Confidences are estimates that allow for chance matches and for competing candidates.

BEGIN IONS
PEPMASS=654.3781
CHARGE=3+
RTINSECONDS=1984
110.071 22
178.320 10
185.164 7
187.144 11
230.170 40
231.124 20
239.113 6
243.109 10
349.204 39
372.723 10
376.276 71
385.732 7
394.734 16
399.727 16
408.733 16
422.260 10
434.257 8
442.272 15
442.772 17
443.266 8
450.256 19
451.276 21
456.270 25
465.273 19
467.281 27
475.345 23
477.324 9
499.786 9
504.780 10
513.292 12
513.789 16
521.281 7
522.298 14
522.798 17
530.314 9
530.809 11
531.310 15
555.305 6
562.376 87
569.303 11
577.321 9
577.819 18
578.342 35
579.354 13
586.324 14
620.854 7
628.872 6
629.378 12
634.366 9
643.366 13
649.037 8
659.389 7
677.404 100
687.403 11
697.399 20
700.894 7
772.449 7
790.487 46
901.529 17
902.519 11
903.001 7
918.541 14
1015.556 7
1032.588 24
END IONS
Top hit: GYK[+229.1629]HTLNQIDSVK[+229.1629] (99%)
Modifications: a TMT 6/10/11-plex tag on K3 and a TMT 6/10/11-plex tag on K13 | Chemical formula: C82[13C]8H147N21[15N]2O25 | Monoisotopic mass: 1960.1148 Da | Error: -1.2 ppm | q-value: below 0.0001 | From protein: Alpha-2-HS-glycoprotein (AHSG, P12763) | Location: 55-67 | Measured neutral mass: 1960.112 Da
Annotated peaks: 110.07 is immonium H; 230.17 is whole tag; 239.11 is internal HT; 243.11 is internal NQ; 349.20 is b4-H2O(2+); 376.28 is y1; 399.73 is b5-H2O(2+); 408.73 is b5(2+); 456.27 is b6-H2O(2+); 465.27 is b6(2+); 475.35 is y2; 513.29 is b7-H2O(2+); 522.30 is b7(2+); 522.80 is b7(2+) 13C; 562.38 is y3; 577.32 is b8-H2O(2+); 586.32 is b8(2+); 659.39 is y4-H2O; 677.40 is y4; 697.40 is b4-H2O; 790.49 is y5; 918.54 is y6; 1015.56 is y7-NH3; 1032.59 is y7

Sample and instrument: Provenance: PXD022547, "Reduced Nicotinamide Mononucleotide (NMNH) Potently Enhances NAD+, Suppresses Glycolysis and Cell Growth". Derived from Homo sapiens. Sample details: material: cultured cells. Proteolytic enzyme: trypsin. How were the spectra acquired? On Orbitrap Fusion Lumos, using HCD.